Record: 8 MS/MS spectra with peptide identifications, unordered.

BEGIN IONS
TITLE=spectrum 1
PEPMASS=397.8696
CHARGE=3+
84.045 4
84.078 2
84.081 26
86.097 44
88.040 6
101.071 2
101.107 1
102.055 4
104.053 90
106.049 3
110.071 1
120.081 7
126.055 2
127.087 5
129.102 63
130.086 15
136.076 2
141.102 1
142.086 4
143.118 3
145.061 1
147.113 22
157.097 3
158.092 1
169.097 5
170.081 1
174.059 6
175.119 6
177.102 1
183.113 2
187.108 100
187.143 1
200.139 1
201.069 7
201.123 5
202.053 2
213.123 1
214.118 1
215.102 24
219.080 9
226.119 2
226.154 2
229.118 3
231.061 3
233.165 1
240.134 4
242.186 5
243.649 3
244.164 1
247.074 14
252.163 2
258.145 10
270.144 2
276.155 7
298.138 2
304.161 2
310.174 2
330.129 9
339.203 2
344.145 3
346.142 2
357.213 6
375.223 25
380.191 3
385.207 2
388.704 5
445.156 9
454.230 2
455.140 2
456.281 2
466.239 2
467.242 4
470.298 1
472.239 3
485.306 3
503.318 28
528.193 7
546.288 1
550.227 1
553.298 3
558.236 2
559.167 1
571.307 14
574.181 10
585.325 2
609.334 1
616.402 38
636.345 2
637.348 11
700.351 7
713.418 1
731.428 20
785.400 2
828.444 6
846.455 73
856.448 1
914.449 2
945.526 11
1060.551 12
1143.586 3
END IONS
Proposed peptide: MDVDDIKVEK 99%
Share of listed intensity explained: 80%
Backbone bonds with an ion: 9 of 9
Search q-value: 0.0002
Residues whose order the peaks leave open: none
Marked peaks: 147.113 (y1 +K); 276.155 (y2 +E); 375.223 (y3 +V); 503.318 (y4 +K); 252.163 (y4²⁺); 616.402 (y5 +I); 731.428 (y6 +D); 846.455 (y7 +D); 945.526 (y8 +V); 1060.551 (y9 +D); 247.074 (b2 +MD); 346.142 (b3 +V); 129.102 (y1-H2O); 130.086 (y1-NH3); 258.145 (y2-H2O); 357.213 (y3-H2O); 485.306 (y4-H2O); 243.649 (y4-NH3²⁺); 713.418 (y6-H2O); 828.444 (y7-H2O); 219.080 (a2); 187.108 (DV-CO internal); 201.123 (DI-CO internal); 215.102 (DV internal); 229.118 (DI internal); 231.061 (DD internal); 242.186 (IK internal); 330.129 (DVD internal); 344.145 (DDI internal); 445.156 (DVDD internal); 456.281 (DIKV internal); 470.298 (IKVE internal); 472.239 (DDIK internal); 84.045 (E-H2O immonium); 84.081 (K-NH3 immonium); 86.097 (L/I immonium); 88.040 (D immonium); 101.107 (K immonium); 102.055 (E immonium); 104.053 (M immonium)

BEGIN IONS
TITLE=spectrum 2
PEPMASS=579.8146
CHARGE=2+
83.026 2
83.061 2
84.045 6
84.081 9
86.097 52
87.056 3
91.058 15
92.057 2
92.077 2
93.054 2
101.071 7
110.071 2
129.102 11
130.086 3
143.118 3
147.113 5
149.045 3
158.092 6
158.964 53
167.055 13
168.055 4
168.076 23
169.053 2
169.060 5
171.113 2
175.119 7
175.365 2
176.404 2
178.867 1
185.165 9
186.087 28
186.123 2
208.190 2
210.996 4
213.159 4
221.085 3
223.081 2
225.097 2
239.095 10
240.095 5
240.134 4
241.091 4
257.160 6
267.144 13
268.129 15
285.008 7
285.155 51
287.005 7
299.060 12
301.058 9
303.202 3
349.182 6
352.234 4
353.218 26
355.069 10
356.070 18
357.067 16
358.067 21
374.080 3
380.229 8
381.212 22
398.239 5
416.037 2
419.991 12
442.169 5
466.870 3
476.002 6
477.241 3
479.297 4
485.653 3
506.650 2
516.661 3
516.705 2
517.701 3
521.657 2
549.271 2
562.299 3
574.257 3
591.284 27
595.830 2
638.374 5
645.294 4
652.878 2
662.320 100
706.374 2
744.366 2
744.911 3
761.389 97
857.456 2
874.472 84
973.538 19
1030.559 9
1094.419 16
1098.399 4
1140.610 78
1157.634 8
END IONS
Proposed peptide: QGVIVANQSSR 99%
Share of listed intensity explained: 57%
Backbone bonds with an ion: 9 of 10
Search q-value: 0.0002
Residues whose order the peaks leave open: none
Marked peaks: 175.119 (y1 +R); 349.182 (y3 +SS); 477.241 (y4 +Q); 591.284 (y5 +N); 662.320 (y6 +A); 761.389 (y7 +V); 874.472 (y8 +I); 973.538 (y9 +V); 1030.559 (y10 +G); 186.087 (b2 +QG); 285.155 (b3 +V); 398.239 (b4 +I); 574.257 (y5-NH3); 645.294 (y6-NH3); 744.366 (y7-NH3); 168.076 (b2-H2O); 169.060 (b2-NH3); 267.144 (b3-H2O); 268.129 (b3-NH3); 380.229 (b4-H2O); 381.212 (b4-NH3); 479.297 (b5-H2O); 101.071 (a1); 158.092 (a2); 257.160 (a3); 143.118 (VA-CO internal); 171.113 (VA internal); 185.165 (VI-CO internal); 213.159 (VI internal); 84.045 (Q-NH3 immonium); 86.097 (L/I immonium); 87.056 (N immonium)

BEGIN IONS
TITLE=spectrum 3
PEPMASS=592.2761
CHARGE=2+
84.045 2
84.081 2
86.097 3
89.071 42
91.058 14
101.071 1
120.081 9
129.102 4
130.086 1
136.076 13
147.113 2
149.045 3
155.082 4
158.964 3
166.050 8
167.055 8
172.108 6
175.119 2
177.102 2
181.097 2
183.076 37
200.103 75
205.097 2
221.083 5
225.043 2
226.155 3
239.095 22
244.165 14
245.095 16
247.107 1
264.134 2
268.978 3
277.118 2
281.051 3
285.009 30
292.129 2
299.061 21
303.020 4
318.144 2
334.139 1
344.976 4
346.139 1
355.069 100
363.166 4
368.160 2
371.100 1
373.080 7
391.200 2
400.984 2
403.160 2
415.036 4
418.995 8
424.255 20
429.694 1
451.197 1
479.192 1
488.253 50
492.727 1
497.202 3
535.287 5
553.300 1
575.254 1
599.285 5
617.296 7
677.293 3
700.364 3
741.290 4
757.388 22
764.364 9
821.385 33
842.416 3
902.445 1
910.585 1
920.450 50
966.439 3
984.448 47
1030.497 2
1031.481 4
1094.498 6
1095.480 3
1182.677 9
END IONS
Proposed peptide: AQYGFEPM(+15.99)PK 99%
Share of listed intensity explained: 58%
Backbone bonds with an ion: 8 of 9
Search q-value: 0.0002
Residues whose order the peaks leave open: A1-Q2
Marked peaks: 147.113 (y1 +K); 244.165 (y2 +P); 391.200 (y3 +M(+15.99)); 488.253 (y4 +P); 617.296 (y5 +E); 764.364 (y6 +F); 821.385 (y7 +G); 984.448 (y8 +Y); 492.727 (y8²⁺); 200.103 (b2 +AQ); 363.166 (b3 +Y); 129.102 (y1-H2O); 130.086 (y1-NH3); 226.155 (y2-H2O); 424.255 (y4-CH4SO); 553.300 (y5-CH4SO); 599.285 (y5-H2O); 700.364 (y6-CH4SO); 757.388 (y7-CH4SO); 920.450 (y8-CH4SO); 966.439 (y8-H2O); 1094.498 (y9-H2O); 1095.480 (y9-NH3); 183.076 (b2-NH3); 346.139 (b3-NH3); 403.160 (b4-NH3); 172.108 (a2); 177.102 (GF-CO internal); 205.097 (GF internal); 245.095 (PM(+15.99) internal); 264.134 (QY-CO internal); 277.118 (FE internal); 292.129 (QY internal); 334.139 (GFE internal); 368.160 (YGF internal); 497.202 (YGFE internal); 84.045 (E-H2O immonium); 84.081 (K-NH3 immonium); 101.071 (Q immonium); 120.081 (F immonium); 136.076 (Y immonium)

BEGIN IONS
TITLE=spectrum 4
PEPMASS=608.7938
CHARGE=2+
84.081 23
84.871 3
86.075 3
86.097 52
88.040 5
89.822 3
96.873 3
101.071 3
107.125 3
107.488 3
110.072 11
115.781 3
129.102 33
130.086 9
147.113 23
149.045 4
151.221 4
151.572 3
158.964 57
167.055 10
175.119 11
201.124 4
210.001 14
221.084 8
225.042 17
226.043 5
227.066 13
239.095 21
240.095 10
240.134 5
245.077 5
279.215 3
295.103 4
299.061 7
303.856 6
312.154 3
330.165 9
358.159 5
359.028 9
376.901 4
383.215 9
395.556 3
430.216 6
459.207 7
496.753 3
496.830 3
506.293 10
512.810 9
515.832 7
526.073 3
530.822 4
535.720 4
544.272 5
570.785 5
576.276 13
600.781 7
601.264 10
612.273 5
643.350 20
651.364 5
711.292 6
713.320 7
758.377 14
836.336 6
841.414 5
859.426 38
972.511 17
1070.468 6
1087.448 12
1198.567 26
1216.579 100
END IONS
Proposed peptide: (+42.01)-SDLTDHSSGKK 99%
Share of listed intensity explained: 53%
Backbone bonds with an ion: 7 of 10
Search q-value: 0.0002
Residues whose order the peaks leave open: S7-K10
Marked peaks: 147.113 (y1 +K); 506.293 (y5); 643.350 (y6 +H); 758.377 (y7 +D); 859.426 (y8 +T); 430.216 (y8²⁺); 972.511 (y9 +L); 544.272 (y10²⁺ +D); 245.077 (b2 +(+42.01)-SD); 358.159 (b3 +L); 459.207 (b4 +T); 711.292 (b6 +DH); 1070.468 (b10); 129.102 (y1-H2O); 130.086 (y1-NH3); 841.414 (y8-H2O); 227.066 (b2-H2O); 330.165 (a3); 1216.579 (prec); 84.081 (K-NH3 immonium); 86.097 (L/I immonium); 88.040 (D immonium); 110.072 (H immonium)

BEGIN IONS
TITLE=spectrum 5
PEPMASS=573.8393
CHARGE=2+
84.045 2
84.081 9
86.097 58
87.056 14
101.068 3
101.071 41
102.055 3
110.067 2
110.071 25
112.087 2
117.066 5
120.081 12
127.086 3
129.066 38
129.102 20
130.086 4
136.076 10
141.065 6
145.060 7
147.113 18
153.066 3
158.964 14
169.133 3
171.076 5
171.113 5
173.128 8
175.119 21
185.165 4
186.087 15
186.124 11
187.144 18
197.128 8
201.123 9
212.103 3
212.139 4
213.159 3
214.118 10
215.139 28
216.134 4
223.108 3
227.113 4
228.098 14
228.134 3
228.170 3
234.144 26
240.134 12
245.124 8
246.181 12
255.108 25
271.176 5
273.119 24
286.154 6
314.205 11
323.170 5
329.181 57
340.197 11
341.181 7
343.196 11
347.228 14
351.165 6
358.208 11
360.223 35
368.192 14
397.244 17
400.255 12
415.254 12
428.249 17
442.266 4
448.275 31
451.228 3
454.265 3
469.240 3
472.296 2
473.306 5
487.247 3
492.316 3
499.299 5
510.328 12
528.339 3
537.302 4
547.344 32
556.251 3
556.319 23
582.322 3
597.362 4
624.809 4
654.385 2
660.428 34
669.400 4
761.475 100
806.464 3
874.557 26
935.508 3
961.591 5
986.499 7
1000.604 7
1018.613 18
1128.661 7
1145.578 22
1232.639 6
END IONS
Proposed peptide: GAGSITIVTISK 99%
Share of listed intensity explained: 61%
Backbone bonds with an ion: 10 of 11
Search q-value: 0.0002
Residues whose order the peaks leave open: G1-A2
Marked peaks: 147.113 (y1 +K); 234.144 (y2 +S); 347.228 (y3 +I); 448.275 (y4 +T); 547.344 (y5 +V); 660.428 (y6 +I); 761.475 (y7 +T); 874.557 (y8 +I); 961.591 (y9 +S); 1018.613 (y10 +G); 129.066 (b2 +GA); 186.087 (b3 +G); 273.119 (b4 +S); 487.247 (b6 +IT); 129.102 (y1-H2O); 130.086 (y1-NH3); 216.134 (y2-H2O); 472.296 (y9-H2O²⁺); 1000.604 (y10-H2O); 255.108 (b4-H2O); 368.192 (b5-H2O); 469.240 (b6-H2O); 582.322 (b7-H2O); 101.071 (a2); 245.124 (a4); 117.066 (GS-CO internal); 145.060 (GS internal); 173.128 (SI-CO internal); 185.165 (IV-CO internal); 187.144 (IT-CO internal); 197.128 (IT-H2O internal); 201.123 (SI internal); 213.159 (IV internal); 215.139 (IT internal); 314.205 (TIV internal); 329.181 (AGSI internal); 415.254 (SITI internal); 84.081 (K-NH3 immonium); 86.097 (L/I immonium)

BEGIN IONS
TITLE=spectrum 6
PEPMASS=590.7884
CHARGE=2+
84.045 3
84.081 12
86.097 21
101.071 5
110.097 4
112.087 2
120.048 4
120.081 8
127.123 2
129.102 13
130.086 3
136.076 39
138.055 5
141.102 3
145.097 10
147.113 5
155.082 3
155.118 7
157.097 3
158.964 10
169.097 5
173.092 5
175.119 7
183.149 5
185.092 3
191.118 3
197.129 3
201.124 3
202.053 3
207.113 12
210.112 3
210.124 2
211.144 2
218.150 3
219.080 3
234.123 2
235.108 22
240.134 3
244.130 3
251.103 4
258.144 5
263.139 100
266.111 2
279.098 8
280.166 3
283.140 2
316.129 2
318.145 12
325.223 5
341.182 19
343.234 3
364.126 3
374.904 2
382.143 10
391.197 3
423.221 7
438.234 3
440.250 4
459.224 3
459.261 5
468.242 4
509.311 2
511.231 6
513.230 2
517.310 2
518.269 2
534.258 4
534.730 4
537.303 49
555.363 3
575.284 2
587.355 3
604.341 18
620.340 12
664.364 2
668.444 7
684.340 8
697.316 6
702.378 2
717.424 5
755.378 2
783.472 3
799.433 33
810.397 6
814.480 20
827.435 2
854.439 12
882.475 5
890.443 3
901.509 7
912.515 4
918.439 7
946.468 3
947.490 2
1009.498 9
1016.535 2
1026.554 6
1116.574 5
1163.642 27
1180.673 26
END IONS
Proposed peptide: YAM(+15.99)PDKPVPF 99%
Share of listed intensity explained: 47%
Backbone bonds with an ion: 6 of 9
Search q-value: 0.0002
Residues whose order the peaks leave open: Y1-A2, P7-V8, P9-F10
Marked peaks: 263.139 (y2 +PF); 459.261 (y4 +PV); 587.355 (y5 +K); 702.378 (y6 +D); 799.433 (y7 +P); 946.468 (y8 +M(+15.99)); 235.108 (b2 +YA); 382.143 (b3 +M(+15.99)); 918.439 (b8); 882.475 (y8-CH4SO); 318.145 (b3-CH4SO); 854.439 (b8-CH4SO); 207.113 (a2); 890.443 (a8); 325.223 (KPV internal); 341.182 (PDK internal); 438.234 (PDKP internal); 440.250 (DKPV internal); 537.303 (PDKPV internal); 84.081 (K-NH3 immonium); 120.081 (F immonium); 136.076 (Y immonium)

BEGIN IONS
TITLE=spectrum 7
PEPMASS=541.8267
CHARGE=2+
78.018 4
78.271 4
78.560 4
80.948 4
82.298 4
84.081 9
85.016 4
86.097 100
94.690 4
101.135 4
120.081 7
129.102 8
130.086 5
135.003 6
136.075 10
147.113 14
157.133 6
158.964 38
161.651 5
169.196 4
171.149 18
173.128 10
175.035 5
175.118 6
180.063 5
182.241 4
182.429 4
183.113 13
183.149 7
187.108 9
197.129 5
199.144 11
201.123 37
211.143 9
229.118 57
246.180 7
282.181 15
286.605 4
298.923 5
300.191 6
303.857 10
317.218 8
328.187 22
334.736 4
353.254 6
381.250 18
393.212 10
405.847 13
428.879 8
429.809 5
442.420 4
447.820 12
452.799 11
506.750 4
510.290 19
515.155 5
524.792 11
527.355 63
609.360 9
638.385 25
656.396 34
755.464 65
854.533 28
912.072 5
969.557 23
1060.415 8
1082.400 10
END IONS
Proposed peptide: LDVVEPLAVK 99%
Share of listed intensity explained: 64%
Backbone bonds with an ion: 8 of 9
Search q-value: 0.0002
Residues whose order the peaks leave open: P6-L7
Marked peaks: 147.113 (y1 +K); 246.180 (y2 +V); 317.218 (y3 +A); 527.355 (y5 +PL); 656.396 (y6 +E); 755.464 (y7 +V); 854.533 (y8 +V); 969.557 (y9 +D); 229.118 (b2 +LD); 328.187 (b3 +V); 129.102 (y1-H2O); 130.086 (y1-NH3); 638.385 (y6-H2O); 201.123 (a2); 300.191 (a3); 171.149 (VV-CO internal); 183.149 (PL-CO internal); 199.144 (VV internal); 211.143 (PL internal); 282.181 (PLA internal); 381.250 (PLAV internal); 84.081 (K-NH3 immonium); 86.097 (L/I immonium)

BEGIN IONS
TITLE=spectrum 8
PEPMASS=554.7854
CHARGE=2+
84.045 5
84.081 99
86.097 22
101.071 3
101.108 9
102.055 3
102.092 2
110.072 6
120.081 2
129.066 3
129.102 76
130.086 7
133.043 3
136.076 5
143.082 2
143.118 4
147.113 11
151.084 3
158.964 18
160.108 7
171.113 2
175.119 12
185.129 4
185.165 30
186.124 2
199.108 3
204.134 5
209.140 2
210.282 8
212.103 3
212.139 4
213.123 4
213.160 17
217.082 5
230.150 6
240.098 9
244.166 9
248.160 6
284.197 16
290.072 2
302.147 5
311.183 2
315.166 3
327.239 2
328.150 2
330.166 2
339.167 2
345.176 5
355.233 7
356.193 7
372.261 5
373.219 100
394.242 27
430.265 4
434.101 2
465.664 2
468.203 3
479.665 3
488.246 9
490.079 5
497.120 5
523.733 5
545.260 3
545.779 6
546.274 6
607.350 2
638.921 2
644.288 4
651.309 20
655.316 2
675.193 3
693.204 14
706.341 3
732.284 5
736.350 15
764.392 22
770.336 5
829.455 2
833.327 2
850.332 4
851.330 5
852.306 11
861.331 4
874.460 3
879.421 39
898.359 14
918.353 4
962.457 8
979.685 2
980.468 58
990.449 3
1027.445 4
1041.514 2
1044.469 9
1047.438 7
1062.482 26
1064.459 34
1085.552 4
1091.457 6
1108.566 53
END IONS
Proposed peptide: KTDLYDPTR 99%
Share of listed intensity explained: 49%
Backbone bonds with an ion: 7 of 8
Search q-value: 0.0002
Residues whose order the peaks leave open: P7-T8
Marked peaks: 175.119 (y1 +R); 373.219 (y3 +PT); 488.246 (y4 +D); 651.309 (y5 +Y); 764.392 (y6 +L); 879.421 (y7 +D); 980.468 (y8 +T); 230.150 (b2 +KT); 345.176 (b3 +D); 736.350 (b6 +LYD); 356.193 (y3-NH3); 962.457 (y8-H2O); 212.139 (b2-H2O); 213.123 (b2-NH3); 328.150 (b3-NH3); 101.108 (a1); 545.779 (prec-H2O²⁺); 546.274 (prec-NH3²⁺); 1108.566 (prec); 330.166 (TDL internal); 84.081 (K-NH3 immonium); 86.097 (L/I immonium); 136.076 (Y immonium)

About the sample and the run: Taxonomy: Nitrososphaera viennensis EN76. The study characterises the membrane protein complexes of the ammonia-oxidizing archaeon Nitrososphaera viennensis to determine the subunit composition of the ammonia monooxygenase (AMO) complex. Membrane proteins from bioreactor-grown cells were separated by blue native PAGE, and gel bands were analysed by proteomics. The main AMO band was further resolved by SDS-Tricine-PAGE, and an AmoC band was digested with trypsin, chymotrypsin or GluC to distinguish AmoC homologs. Digestion protease: trypsin. Instrument | Q Exactive HF. Fragment m/z values are singly charged equivalents where a charge could be assigned, and as recorded otherwise.